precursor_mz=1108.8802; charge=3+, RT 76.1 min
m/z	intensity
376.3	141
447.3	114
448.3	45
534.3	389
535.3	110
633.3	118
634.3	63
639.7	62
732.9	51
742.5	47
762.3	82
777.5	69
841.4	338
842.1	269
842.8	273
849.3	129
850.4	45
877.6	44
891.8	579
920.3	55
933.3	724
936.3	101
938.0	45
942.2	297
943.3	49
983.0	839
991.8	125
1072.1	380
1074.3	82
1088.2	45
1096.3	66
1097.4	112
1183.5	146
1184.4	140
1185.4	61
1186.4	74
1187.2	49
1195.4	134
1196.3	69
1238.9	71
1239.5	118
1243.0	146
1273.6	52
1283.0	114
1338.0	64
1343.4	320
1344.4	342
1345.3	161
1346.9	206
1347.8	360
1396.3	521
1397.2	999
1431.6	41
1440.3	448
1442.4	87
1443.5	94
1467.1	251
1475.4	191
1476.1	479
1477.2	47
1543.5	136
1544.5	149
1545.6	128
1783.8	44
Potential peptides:
- (tmt)-HFVEVPEGATWAEVTVC(cam)SC(cam)SSEVSAK(tmt): 99%
PTMs: a TMT 6/10/11-plex tag on the N-terminus, carbamidomethylation on C17, carbamidomethylation on C19 and a TMT 6/10/11-plex tag on K26; Elemental formula: C139[13C]8H228N34[15N]2O47S2; Monoisotopic mass: 3323.6208 Da; Precursor error: -0.6 ppm; Intensity explained: 50%; Source protein: Tripeptidyl-peptidase 2 (Tpp2, Q64514); Protein positions: 662-687; Observed mass: 3323.619 Da; Order taken from the database: H1-V5, P6-A12, E13-V14, S18-S20
Assignments: y1 376.3; y2 447.3; y2 isotope 448.3; y3 534.3; y3 isotope 535.3; y4 633.3; y4 isotope 634.3; y5 762.3; b12 2+ 777.5; b5 841.4; y6 849.3; y6 isotope 850.4; b14 2+ 891.8; b15 2+ 942.2; b16 2+ 991.8; y9 1183.5; b9 or b19 2+ 1195.4; y21 2+ 1243.0; y22-H2O 2+ 1283.0; y10 1343.4; b22 2+ 1346.9; y23-H2O 2+ 1347.8; b23 2+ 1396.3; y24-H2O 2+ 1397.2; b25 2+ 1475.4; y12 1543.5; y12 isotope 1544.5

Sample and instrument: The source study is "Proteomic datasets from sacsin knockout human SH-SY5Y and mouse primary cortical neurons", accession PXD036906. This one is from Mus musculus. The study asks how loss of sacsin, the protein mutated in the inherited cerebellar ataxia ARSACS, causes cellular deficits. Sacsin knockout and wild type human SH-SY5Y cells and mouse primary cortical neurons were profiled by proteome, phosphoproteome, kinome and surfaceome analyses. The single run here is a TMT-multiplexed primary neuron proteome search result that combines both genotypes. Digest: trypsin. Fragmentation method: CID. Low-resolution MS/MS; allow 0.5 m/z on fragment masses.